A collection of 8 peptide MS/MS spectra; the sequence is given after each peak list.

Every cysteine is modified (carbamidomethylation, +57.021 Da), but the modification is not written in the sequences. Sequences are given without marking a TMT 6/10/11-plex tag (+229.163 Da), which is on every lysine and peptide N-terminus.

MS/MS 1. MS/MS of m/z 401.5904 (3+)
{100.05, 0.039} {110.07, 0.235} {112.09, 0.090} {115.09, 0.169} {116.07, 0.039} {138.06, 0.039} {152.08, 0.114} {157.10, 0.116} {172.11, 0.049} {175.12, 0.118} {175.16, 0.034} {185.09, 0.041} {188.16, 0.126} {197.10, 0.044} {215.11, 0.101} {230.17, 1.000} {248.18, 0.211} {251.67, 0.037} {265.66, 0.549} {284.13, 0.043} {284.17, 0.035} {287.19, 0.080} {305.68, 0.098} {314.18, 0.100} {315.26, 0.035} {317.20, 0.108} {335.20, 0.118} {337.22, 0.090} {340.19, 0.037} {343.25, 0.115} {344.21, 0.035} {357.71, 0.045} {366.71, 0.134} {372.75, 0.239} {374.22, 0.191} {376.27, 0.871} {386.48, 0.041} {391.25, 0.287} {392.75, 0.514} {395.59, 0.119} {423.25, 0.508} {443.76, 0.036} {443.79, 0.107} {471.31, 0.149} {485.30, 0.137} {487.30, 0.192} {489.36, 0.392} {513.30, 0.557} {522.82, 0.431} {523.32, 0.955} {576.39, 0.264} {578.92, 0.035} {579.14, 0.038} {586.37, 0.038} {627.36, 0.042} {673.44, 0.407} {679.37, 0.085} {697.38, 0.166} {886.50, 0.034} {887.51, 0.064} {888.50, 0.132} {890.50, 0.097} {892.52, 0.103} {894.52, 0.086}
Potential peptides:
- SGRPSLK (0.99)
Mods: only the fixed ones
Formula: C47[13C]8H97N13[15N]2O14
Matched intensity: 44%
Backbone bonds with an ion: 6 of 6
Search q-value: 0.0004
What each peak is: 112.09 imm(R-NH3); 230.17 tag ion; 265.66 b3++; 305.68 b4-NH3++; 317.20 b1; 337.22 y4++; 357.71 b5++; 374.22 b2; 376.27 y1; 395.59 prec-H2O+++; 443.79 y6++; 489.36 y2; 513.30 b3-NH3; 576.39 y3; 673.44 y4; 697.38 b5-NH3

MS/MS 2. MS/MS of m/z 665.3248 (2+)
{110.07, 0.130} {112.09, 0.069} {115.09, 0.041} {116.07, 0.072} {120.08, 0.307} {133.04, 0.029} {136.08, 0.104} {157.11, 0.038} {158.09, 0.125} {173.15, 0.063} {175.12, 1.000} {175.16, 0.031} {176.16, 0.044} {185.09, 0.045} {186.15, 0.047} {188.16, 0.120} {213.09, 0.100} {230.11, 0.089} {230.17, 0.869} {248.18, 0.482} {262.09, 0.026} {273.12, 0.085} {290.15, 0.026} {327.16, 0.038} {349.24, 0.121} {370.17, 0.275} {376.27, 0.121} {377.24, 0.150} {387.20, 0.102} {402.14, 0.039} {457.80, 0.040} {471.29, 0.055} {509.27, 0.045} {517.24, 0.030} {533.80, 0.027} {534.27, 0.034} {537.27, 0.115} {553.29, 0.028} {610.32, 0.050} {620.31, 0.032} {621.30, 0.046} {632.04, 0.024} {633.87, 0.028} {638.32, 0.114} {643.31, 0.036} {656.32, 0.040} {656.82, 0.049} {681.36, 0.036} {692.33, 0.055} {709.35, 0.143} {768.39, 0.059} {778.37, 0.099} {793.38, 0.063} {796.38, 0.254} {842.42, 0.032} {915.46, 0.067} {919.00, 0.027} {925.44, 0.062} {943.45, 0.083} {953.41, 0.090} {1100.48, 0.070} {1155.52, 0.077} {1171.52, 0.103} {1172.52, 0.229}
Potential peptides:
- FCTASFPDR (0.99)
Mods: only the fixed ones
Formula: C56[13C]4H89N14[15N]O17S
Matched intensity: 70%
Backbone bonds with an ion: 8 of 8
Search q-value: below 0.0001
What each peak is: 112.09 imm(R-NH3); 120.08 imm(F); 133.04 imm(C(cam)); 157.11 y1-H2O; 158.09 y1-NH3; 175.12 y1; 185.09 internal-PD-CO; 213.09 internal-PD; 230.17 tag ion; 262.09 internal-CT; 273.12 y2-NH3; 290.15 y2; 349.24 a1; 370.17 y3-NH3; 377.24 b1; 387.20 y3; 509.27 a2; 517.24 y4-NH3; 534.27 y4; 537.27 b2; 610.32 a3; 620.31 b3-H2O; 621.30 y5; 638.32 b3; 656.32 prec-H2O++; 656.82 prec-H2O++ M+1; 681.36 a4; 692.33 y6; 709.35 b4; 768.39 a5; 778.37 b5-H2O; 793.38 y7; 796.38 b5; 915.46 a6; 925.44 b6-H2O; 943.45 b6; 953.41 y8; 1155.52 b8

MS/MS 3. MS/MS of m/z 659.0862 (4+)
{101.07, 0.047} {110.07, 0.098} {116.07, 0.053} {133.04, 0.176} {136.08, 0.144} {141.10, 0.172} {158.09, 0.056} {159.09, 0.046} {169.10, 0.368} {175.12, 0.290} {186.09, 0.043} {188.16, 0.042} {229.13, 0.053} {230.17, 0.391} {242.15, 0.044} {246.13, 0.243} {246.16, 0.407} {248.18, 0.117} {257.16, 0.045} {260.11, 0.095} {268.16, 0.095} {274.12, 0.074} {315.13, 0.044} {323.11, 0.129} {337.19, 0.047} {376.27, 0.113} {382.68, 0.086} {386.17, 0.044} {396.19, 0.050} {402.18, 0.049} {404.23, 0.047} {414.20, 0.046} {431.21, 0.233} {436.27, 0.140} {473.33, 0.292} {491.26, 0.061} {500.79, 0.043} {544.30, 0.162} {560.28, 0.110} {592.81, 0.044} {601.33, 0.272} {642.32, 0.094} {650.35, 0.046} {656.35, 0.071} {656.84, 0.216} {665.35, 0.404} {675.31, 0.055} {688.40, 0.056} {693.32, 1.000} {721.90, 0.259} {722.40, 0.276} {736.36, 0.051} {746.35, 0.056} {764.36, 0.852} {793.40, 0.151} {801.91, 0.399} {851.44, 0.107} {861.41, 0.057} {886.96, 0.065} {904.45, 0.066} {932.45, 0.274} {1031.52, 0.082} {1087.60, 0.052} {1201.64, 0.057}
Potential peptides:
- SSSSDAPAVCLQNSENQRPK (0.99)
Mods: only the fixed ones
Formula: C102[13C]8H183N31[15N]2O39S
Matched intensity: 76%
Backbone bonds with an ion: 15 of 19
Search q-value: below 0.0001
What each peak is: 101.07 imm(Q); 133.04 imm(C(cam)); 141.10 internal-AP-CO; 169.10 internal-AP; 230.17 tag ion; 242.15 internal-LQ; 246.13 internal-CL-CO; 260.11 internal-VC; 268.16 internal-PAV; 274.12 internal-CL; 376.27 y1; 402.18 internal-CLQ; 404.23 b2; 436.27 y5++; 473.33 y2; 491.26 b3; 500.79 y6++; 544.30 y7++; 592.81 y8-NH3++; 601.33 y8++; 656.35 y9-H2O++; 656.84 y9-NH3++; 665.35 y9++; 675.31 b5-H2O; 693.32 b5; 721.90 y10++; 722.40 y10++ M+1; 736.36 a6; 746.35 b6-H2O; 764.36 b6; 793.40 y11-NH3++; 801.91 y11++; 851.44 y12++; 861.41 b7; 886.96 y13++; 904.45 a8; 932.45 b8; 1031.52 b9; 1087.60 y7; 1201.64 y8

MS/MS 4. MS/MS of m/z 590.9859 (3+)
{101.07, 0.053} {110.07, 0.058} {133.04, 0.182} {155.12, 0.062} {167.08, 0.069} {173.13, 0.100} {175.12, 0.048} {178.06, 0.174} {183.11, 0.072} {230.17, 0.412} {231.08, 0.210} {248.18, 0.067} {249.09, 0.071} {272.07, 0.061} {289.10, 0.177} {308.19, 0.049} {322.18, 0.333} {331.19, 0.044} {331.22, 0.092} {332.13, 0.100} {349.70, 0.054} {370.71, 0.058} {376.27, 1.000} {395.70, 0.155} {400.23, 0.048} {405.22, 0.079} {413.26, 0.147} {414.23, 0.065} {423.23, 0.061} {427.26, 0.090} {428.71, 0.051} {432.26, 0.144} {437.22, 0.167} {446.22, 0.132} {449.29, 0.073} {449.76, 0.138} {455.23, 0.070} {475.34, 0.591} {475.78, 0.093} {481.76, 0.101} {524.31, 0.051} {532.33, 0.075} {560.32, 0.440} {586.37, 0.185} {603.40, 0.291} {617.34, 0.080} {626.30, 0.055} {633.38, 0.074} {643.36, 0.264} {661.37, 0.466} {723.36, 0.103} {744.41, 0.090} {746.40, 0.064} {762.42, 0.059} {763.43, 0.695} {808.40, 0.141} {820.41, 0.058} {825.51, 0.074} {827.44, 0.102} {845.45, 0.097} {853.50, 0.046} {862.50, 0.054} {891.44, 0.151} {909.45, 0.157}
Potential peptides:
- TTQTM(+15.99)TVCQVK (0.99)
Mods: oxidation on M5
Formula: C68[13C]8H133N17[15N]2O24S2
Matched intensity: 64%
Backbone bonds with an ion: 10 of 10
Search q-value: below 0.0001
What each peak is: 101.07 imm(Q); 133.04 imm(C(cam)); 230.17 tag ion; 231.08 internal-TM(+15.99)-H2O; 249.09 internal-TM(+15.99); 289.10 internal-CQ; 331.22 b1; 376.27 y1; 432.26 b2; 475.34 y2; 532.33 a3; 560.32 b3; 586.37 y3-NH3; 603.40 y3; 633.38 a4; 643.36 b4-H2O; 661.37 b4; 744.41 b5-CH4SO; 746.40 y4-NH3; 763.43 y4; 808.40 b5; 845.45 b6-CH4SO; 862.50 y5; 891.44 b6-H2O; 909.45 b6

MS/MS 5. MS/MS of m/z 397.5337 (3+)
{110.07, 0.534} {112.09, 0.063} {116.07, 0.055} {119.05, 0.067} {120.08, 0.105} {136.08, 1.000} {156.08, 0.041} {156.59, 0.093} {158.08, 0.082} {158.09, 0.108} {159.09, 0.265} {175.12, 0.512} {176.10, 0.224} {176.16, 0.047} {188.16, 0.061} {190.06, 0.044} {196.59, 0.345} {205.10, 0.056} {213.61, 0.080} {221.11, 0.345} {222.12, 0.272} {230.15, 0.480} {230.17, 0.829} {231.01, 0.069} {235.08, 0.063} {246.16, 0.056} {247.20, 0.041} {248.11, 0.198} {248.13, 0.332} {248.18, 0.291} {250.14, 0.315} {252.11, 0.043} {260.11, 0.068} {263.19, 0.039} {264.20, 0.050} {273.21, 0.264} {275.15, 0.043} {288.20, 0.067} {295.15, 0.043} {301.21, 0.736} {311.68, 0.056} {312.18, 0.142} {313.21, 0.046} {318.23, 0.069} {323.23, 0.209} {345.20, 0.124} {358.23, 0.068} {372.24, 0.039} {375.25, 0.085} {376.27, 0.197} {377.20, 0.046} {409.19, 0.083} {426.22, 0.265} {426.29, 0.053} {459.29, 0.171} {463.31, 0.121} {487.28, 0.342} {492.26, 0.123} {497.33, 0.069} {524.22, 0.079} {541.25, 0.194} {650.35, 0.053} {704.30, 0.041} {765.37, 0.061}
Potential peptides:
- AWYDNHR (0.99)
Mods: only the fixed ones
Formula: C51[13C]4H76N15[15N]O14
Matched intensity: 54%
Backbone bonds with an ion: 6 of 6
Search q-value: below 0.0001
What each peak is: 110.07 imm(H); 112.09 imm(R-NH3); 136.08 imm(Y); 156.59 y2++; 158.09 y1-NH3; 159.09 imm(W); 175.12 y1; 205.10 y3-NH3++; 213.61 y3++; 230.17 tag ion; 252.11 internal-NH; 273.21 a1; 295.15 y2-NH3; 301.21 b1; 312.18 y2; 409.19 y3-NH3; 426.22 y3; 459.29 a2; 487.28 b2; 524.22 y4-NH3; 541.25 y4; 650.35 b3; 704.30 y5; 765.37 b4

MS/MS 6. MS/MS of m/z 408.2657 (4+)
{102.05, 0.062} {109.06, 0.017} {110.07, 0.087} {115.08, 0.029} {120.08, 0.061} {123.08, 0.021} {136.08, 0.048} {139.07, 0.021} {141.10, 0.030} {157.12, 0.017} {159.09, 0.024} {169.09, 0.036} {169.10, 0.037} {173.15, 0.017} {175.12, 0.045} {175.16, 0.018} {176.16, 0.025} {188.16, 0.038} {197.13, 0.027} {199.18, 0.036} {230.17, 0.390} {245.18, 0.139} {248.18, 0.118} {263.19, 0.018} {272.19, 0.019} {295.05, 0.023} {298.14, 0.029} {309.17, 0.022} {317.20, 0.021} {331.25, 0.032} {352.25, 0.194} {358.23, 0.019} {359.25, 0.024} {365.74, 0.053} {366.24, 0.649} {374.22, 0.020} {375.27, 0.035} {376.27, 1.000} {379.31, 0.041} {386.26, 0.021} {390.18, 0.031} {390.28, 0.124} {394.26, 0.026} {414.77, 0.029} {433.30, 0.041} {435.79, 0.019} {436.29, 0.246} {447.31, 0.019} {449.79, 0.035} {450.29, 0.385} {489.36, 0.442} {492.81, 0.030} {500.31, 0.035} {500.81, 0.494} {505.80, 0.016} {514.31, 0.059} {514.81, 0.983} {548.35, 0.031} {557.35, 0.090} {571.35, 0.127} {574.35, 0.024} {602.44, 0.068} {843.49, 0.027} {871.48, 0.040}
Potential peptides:
- SGKPAELLK (0.99)
Mods: only the fixed ones
Formula: C66[13C]12H135N14[15N]3O19
Matched intensity: 64%
Backbone bonds with an ion: 8 of 8
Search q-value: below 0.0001
What each peak is: 102.05 imm(E); 141.10 internal-PA-CO; 169.10 internal-PA; 230.17 tag ion; 245.18 y2++; 298.14 internal-PAE; 317.20 b1; 359.25 y1-NH3; 366.24 b3++; 374.22 b2; 376.27 y1; 414.77 b4++; 450.29 b5++; 489.36 y2; 505.80 b6-H2O++; 514.81 b6++; 571.35 b7++; 602.44 y3

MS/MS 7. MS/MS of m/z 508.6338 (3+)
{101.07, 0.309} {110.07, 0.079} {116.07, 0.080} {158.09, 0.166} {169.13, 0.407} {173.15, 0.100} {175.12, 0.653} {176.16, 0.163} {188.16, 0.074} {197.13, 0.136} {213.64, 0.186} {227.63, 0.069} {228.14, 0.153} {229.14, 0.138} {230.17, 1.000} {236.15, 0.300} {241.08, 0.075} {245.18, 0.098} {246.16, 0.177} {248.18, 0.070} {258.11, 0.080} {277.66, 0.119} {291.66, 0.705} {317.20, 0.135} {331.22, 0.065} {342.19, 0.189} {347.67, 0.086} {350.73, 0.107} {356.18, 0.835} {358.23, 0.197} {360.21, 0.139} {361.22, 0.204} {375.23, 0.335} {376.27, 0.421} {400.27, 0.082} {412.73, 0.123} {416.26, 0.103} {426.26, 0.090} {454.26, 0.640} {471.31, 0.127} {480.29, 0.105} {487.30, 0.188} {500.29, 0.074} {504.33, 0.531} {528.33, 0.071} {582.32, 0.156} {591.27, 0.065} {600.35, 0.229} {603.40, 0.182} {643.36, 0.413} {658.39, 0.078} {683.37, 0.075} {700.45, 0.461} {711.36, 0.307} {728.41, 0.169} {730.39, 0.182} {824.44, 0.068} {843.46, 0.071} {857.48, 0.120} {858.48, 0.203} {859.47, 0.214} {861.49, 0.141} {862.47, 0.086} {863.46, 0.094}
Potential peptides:
- SHQELPVQK (0.99)
Mods: only the fixed ones
Formula: C62[13C]8H116N16[15N]2O19
Matched intensity: 49%
Backbone bonds with an ion: 8 of 8
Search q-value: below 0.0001
What each peak is: 101.07 imm(Q); 110.07 imm(H); 227.63 b2++; 230.17 tag ion; 291.66 b3++; 317.20 b1; 347.67 b4-NH3++; 350.73 y4++; 356.18 b4++; 376.27 y1; 412.73 b5++; 426.26 a2; 454.26 b2; 487.30 y2-NH3; 504.33 y2; 582.32 b3; 603.40 y3; 683.37 a4; 700.45 y4; 711.36 b4; 824.44 b5

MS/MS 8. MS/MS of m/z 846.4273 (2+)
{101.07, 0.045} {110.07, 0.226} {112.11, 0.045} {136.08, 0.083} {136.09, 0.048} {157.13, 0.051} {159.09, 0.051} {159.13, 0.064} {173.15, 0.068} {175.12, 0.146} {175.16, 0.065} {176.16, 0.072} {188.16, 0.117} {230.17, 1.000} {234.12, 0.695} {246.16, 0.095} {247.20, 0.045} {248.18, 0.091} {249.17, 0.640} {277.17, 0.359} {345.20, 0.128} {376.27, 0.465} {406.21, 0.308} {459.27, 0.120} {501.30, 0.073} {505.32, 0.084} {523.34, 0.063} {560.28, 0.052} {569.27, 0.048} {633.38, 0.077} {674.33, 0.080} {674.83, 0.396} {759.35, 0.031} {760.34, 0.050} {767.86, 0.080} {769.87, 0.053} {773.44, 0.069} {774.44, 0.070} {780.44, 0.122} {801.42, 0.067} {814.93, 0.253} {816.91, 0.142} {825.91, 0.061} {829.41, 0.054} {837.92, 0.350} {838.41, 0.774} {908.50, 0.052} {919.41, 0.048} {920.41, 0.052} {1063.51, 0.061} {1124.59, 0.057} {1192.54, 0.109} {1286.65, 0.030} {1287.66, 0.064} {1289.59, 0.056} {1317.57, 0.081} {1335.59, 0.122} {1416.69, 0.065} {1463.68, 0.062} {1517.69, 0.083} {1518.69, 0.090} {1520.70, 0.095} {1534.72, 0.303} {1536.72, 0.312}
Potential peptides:
- DRECESYFK (0.90)
Mods: only the fixed ones
Formula: C68[13C]8H116N16[15N]2O23S
Matched intensity: 25%
Backbone bonds with an ion: 5 of 8
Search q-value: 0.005
What each peak is: 136.08 imm(Y); 230.17 tag ion; 345.20 b1; 376.27 y1; 501.30 b2; 523.34 y2; 674.33 y8++; 773.44 y4; 774.44 y4 M+1; 837.92 prec-NH3++; 919.41 b5; 920.41 b5 M+1

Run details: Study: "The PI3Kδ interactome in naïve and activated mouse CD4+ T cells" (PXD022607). Organism(s): Mus musculus. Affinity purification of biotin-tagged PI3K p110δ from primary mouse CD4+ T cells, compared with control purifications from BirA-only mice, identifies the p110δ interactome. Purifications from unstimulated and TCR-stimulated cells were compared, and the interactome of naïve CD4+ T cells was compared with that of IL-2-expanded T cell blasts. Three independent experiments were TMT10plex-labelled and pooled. Experimental condition: material: CD4+ T cell blasts; extract: streptavidin affinity purification; mixed: p110δ-AviTag vs control pull-down, unstimulated vs TCR-stimulated. Proteins were proteolysed with trypsin. MS/MS on Q Exactive Plus, fragmentation by HCD.